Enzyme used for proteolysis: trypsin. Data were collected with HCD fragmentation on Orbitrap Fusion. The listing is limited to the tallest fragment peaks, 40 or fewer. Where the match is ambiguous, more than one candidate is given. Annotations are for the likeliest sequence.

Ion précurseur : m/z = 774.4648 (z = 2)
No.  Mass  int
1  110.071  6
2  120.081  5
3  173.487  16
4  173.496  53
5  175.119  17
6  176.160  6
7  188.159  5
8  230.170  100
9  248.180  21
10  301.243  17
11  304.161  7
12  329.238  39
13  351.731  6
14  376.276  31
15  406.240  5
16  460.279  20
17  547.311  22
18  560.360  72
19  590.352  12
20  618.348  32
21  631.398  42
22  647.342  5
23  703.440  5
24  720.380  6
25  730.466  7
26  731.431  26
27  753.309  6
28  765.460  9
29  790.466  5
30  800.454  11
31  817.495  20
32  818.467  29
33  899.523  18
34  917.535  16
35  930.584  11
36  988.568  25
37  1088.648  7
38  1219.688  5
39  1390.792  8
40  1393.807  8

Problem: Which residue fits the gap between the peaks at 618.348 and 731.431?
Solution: That is a gap of 113.083, so it matches leucine or isoleucine (L/I) (residue mass 113.084).

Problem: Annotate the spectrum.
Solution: 230.170 tag ion | 560.360 y3 | 631.398 y4 | 329.238 b1 | 618.348 b4 | 376.276 y1 | 818.467 b6 | 731.431 b5 | 988.568 b8 | 547.311 b3 | 817.495 y6 | 460.279 b2 | 899.523 b7-H2O | 301.243 a1 | 917.535 b7 | 590.352 a4 | 800.454 b6-H2O | 930.584 y7 | 765.460 precursor-H2O^2 | 730.466 y5 | 1088.648 y9 | 1219.688 y10 | 703.440 a5 | 790.466 a6

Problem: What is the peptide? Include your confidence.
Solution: (+229.16)-VMSALSVAPSK(+229.16)
Certainty: 99%

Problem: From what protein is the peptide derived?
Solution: MICOS complex subunit MIC13 (MICOS13, A1XQR7), residues 91 to 101 (not unique: other genes encoding it, 1).

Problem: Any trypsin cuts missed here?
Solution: No site was missed.

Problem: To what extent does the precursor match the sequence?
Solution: The m/z calculates to 774.4652, so the error is -0.5 ppm.